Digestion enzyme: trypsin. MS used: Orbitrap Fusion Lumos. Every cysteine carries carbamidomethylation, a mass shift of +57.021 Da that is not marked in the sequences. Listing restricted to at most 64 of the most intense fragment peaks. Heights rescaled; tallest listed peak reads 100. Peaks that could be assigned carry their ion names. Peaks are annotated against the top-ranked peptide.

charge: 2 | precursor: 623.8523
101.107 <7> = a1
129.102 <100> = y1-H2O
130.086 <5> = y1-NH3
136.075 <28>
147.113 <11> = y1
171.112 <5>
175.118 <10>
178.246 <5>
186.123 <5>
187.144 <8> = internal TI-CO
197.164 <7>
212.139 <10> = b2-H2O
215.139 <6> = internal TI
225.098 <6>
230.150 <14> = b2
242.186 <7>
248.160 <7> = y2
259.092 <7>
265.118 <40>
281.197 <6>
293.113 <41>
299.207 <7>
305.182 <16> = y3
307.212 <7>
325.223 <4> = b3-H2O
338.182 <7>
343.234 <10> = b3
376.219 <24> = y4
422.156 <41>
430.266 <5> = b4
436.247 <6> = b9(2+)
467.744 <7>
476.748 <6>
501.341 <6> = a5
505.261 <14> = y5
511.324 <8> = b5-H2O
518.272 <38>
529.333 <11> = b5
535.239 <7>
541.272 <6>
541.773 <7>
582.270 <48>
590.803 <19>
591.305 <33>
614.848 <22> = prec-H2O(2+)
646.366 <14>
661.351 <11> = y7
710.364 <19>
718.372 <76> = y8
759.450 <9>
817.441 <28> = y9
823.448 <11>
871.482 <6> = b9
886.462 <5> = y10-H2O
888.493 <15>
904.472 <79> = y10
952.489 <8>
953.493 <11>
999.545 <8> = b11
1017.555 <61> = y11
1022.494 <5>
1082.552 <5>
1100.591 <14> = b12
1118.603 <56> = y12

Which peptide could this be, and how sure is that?
* KTISVGGVEAGTK	99%

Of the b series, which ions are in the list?
b2, b3, b4, b5, b9, b11 and b12.

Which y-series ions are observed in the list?
y1, y2, y3, y4, y5, y7, y8, y9, y10, y11 and y12.

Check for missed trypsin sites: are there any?
Cleavage did not occur after K1; the total is 1.

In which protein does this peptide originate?
Trypsin (D2S45_05970, A0A3R7WHD5), residues 216 to 228; it is shared, with other genes numbering 8.